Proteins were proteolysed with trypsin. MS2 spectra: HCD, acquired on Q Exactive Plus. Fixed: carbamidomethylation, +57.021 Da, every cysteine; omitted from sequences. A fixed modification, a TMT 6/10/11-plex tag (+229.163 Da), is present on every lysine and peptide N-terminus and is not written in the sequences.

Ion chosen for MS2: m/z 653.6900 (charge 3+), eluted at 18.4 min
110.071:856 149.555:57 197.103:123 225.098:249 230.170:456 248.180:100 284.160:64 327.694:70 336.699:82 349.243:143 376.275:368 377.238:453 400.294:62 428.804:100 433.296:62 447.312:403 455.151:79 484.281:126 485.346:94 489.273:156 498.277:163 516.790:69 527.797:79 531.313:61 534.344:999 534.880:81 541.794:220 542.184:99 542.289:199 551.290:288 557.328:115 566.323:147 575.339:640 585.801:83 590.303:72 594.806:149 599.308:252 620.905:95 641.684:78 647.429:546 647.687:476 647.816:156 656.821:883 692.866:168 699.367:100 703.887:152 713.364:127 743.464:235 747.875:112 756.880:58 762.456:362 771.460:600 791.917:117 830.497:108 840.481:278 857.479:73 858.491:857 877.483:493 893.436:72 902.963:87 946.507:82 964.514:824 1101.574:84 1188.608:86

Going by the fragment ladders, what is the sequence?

Since the precursor at m/z 653.6900 has charge 3+, its neutral mass is 1958.048 Da.

From the C-terminus, the y series, with water plus one proton (19.018) as its origin:
y1 376.275: +357.257 = K(+229.16)
y2 447.312: +71.037 = A
y3 534.344: +87.032 = S
y4 647.429: +113.085 = L/I
y5 762.456: +115.027 = D
y6 877.483: +115.027 = D
y7 964.514: +87.031 = S
y8 1101.574: +137.060 = H
y9 1188.608: +87.034 = S
Delta mass, final y ion to intact peptide (MH+): 770.45 = a gap (residues unknown)

b ladder as read from the N-terminus, with a proton (1.007) as the base:
b1 377.238: +376.231 = F with the terminal +229.16
b3 575.339: +198.101 = possibly P + T
b5 771.460: +196.121 = possibly P + V
b6 858.491: +87.031 = S

These singly charged ions give only part of the sequence: F<198.101><196.121>SHSDDLSAK. Each L may be isoleucine.

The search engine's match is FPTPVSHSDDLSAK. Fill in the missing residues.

198.101: PT, 198.100 by calculation
196.121: PV, 196.121 by calculation
Its calculated mass is 1958.051 Da, and the precursor gives 1958.048.

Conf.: 0.99
Marked peaks: 376.28 (y(1)), 447.31 (y(2)), 534.34 (y(3)), 647.43 (y(4)), 762.46 (y(5)), 877.48 (y(6)), 964.51 (y(7)), 1101.57 (y(8)), 551.29 (y(8)^2), 1188.61 (y(9)), 594.81 (y(9)^2), 692.87 (y(11)^2), 791.92 (y(13)^2), 377.24 (b(1)), 575.34 (b(3)), 771.46 (b(5)), 858.49 (b(6)), 498.28 (b(7)^2), 541.79 (b(8)^2), 599.31 (b(9)^2), 656.82 (b(10)^2), 713.36 (b(11)^2), 756.88 (b(12)^2), 946.51 (y(7)-H2O), 542.29 (y(8)-H2O^2), 585.80 (y(9)-H2O^2), 557.33 (b(3)-H2O), 840.48 (b(6)-H2O), 489.27 (b(7)-H2O^2), 590.30 (b(9)-H2O^2), 647.82 (b(10)-H2O^2), 747.88 (b(12)-H2O^2), 349.24 (a(1)), 743.46 (a(5)), 830.50 (a(6)), 647.69 (parent-H2O^3), 197.10 (internal-SH-CO), 225.10 (internal-SH), 284.16 (internal-PVS), 455.15 (internal-HSDD), 110.07 (imm(H)), 230.17 (whole tag)